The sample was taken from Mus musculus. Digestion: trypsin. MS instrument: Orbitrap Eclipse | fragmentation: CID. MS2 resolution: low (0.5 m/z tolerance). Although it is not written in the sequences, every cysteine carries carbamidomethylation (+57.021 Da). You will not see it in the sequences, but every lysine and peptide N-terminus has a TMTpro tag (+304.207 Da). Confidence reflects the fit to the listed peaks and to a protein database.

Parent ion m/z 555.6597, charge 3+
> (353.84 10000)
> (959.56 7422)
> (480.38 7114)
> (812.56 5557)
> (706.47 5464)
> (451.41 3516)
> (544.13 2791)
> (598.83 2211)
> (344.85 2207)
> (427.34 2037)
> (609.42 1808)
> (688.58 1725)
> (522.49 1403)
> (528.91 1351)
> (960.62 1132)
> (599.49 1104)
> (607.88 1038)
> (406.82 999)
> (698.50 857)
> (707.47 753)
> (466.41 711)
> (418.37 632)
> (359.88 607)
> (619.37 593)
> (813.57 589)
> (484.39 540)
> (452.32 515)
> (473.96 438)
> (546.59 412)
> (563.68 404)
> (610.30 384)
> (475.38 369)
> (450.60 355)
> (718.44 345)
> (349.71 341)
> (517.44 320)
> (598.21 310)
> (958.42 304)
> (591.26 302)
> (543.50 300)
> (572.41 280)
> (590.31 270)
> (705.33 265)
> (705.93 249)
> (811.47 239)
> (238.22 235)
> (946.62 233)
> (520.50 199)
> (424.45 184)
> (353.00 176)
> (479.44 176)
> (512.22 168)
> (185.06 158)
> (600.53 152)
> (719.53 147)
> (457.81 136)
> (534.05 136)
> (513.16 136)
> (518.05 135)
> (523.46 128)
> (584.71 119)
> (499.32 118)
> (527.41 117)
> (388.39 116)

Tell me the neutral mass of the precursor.
The m/z less the proton mass (1.00728), all multiplied by 3, is 1663.957 Da.

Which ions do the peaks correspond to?
451.41 is y_1 | 522.49 is y_2 | 609.42 is y_3 | 706.47 is y_4 | 353.84 is y_4++ | 427.34 is y_5++ | 484.39 is y_6++ | 599.49 is b_2 | 698.50 is b_3 | 812.56 is b_4 | 406.82 is b_4++ | 959.56 is b_5 | 480.38 is b_5++ | 528.91 is b_6++ | 572.41 is b_7++ | 344.85 is y_4-H2O++ | 418.37 is y_5-H2O++ | 475.38 is y_6-H2O++ | 523.46 is y_2 13C | 600.53 is b_2 13C | 610.30 is y_3 13C | 707.47 is y_4 13C | 813.57 is b_4 13C | 960.62 is b_5 13C

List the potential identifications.
- FFVNFPSAK 99%

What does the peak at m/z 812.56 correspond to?
The m/z 812.56 peak is b_4, meaning the first 4 residues (FFVN), charge 1+.

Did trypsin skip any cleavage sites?
Count: 0.

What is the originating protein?
Cytoglobin (Cygb, Q9CX80), residues 49 to 57.